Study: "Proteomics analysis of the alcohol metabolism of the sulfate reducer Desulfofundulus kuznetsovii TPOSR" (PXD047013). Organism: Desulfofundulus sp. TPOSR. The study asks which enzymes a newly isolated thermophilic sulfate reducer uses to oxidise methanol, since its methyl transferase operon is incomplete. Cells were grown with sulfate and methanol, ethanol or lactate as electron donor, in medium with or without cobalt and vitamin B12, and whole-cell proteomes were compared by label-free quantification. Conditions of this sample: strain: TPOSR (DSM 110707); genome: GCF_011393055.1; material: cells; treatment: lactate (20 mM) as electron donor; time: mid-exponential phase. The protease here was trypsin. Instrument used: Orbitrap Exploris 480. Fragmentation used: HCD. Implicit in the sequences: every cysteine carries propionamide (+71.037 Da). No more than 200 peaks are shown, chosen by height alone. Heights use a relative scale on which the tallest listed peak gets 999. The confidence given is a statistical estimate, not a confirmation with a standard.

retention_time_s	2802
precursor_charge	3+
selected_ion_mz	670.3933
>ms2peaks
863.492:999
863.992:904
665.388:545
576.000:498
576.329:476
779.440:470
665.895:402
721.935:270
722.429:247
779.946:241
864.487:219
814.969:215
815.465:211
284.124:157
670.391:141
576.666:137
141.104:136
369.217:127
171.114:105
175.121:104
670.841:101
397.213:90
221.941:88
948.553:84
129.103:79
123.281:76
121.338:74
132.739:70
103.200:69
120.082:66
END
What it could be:
- LGIPADLPLVVQISRFDR	very strong
PTMs: none
Share of listed intensity explained: 86%
Bond coverage: 8 of 17
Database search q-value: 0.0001
Protein match: Trehalose synthase (ADP-glucose) (SAMN02745219_00154, A0A1M6AI09)
Residues: 210-227
Order taken from the database: P8-D17
Matched peaks: F immonium (120.08) | b(2)+ (171.11) | y(1)+ (175.12) | int. PAD (284.12) | int. IPAD (397.21) | y(15)+++ (576.00) | y(15)+++ iso1 (576.33) | y(15)+++ iso2 (576.67) | y(11)++ (665.39) | y(11)++ iso1 (665.90) | parent+++ (670.39) | y(12)++ (721.94) | y(13)++ (779.44) | y(13)++ iso1 (779.95) | y(14)++ (814.97) | y(14)++ iso1 (815.47) | y(15)++ (863.49) | y(15)++ iso1 (863.99) | y(15)++ iso2 (864.49) | y(17)++ (948.55)